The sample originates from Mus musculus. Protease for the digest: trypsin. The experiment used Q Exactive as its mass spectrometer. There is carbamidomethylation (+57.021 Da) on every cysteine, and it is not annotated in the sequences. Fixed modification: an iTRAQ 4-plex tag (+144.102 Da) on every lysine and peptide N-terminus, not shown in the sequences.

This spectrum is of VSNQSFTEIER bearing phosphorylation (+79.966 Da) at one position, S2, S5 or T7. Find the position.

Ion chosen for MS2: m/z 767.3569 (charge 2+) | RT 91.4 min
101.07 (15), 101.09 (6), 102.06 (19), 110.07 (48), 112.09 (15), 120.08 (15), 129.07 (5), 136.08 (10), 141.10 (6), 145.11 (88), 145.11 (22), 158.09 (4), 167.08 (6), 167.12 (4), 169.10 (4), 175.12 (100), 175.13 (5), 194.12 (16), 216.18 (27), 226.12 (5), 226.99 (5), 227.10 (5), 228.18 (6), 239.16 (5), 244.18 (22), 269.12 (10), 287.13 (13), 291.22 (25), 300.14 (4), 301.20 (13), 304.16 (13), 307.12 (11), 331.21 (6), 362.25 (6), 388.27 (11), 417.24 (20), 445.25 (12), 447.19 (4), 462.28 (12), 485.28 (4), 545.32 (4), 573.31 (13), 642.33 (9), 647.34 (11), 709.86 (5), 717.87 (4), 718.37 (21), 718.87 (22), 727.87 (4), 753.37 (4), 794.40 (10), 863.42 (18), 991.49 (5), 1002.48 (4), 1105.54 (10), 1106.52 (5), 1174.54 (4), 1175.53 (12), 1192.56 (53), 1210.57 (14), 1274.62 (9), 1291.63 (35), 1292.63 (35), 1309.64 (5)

The modified site is S5, giving VSNQS(+79.97)FTEIER. S5, not T7, is consistent with y5 at 647.34 and y6 at 794.40. b2 at 331.21, b3 at 445.25 and b4 at 573.31 will fit S5 but will not fit S2.

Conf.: confident, 99%
Fragment assignments: [(175.12, "y1"), (304.16, "y2"), (417.24, "y3"), (647.34, "y5"), (794.40, "y6"), (244.18, "b1"), (331.21, "b2"), (445.25, "b3"), (573.31, "b4"), (158.09, "y1-17"), (287.13, "y2-17"), (863.42, "y7-98"), (991.49, "y8-98"), (1105.54, "y9-98"), (1192.56, "y10-98"), (642.33, "b5-98"), (216.18, "a1"), (545.32, "a4"), (718.37, "parent-98(2+)"), (101.07, "imm Q"), (102.06, "imm E"), (112.09, "imm R-17"), (120.08, "imm F"), (145.11, "intact tag"), (718.87, "parent-98(2+) 13C")]